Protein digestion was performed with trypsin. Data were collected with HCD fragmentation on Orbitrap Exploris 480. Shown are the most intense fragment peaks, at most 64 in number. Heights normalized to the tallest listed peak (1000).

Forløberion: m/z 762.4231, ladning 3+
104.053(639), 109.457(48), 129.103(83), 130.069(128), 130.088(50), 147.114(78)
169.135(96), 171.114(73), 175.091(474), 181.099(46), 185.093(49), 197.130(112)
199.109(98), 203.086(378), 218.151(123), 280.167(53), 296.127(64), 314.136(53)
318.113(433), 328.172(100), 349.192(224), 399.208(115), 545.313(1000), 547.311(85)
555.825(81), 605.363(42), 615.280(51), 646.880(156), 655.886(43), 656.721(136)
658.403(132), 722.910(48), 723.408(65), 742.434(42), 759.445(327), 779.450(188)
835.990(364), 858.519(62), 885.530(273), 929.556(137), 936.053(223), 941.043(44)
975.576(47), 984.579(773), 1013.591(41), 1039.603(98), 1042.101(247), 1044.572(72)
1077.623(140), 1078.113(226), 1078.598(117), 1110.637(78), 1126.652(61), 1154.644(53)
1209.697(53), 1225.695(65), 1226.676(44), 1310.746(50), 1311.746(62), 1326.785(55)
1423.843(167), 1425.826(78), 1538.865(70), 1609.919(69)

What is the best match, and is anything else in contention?
MADPTVILRIMDAVTIPVMAK
Chance of being right: 99%

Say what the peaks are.
104.053 → imm(M)
129.103 → y(1)-H2O
130.088 → y(1)-NH3
147.114 → y(1)
169.135 → internal-PV-CO
171.114 → internal-AV
175.091 → a(2)
181.099 → internal-PT-H2O
197.130 → internal-PV
199.109 → internal-PT
203.086 → b(2)
218.151 → y(2)
296.127 → internal-DPT-H2O
314.136 → internal-DPT
318.113 → b(3)
328.172 → internal-PVM
349.192 → y(3)
399.208 → internal-PVMA
545.313 → y(5)
547.311 → b(10)-NH3^2
555.825 → b(10)^2
615.280 → b(6)
656.721 → y(18)^3
658.403 → y(6)
722.910 → y(13)^2
723.408 → y(13)^2+i
742.434 → y(7)-NH3
759.445 → y(7)
779.450 → y(14)^2
835.990 → y(15)^2
858.519 → y(8)
885.530 → y(16)^2
929.556 → y(9)
936.053 → y(17)^2
975.576 → y(18)-H2O^2
984.579 → y(18)^2
1042.101 → y(19)^2
1044.572 → y(10)
1077.623 → y(20)^2
1110.637 → b(10)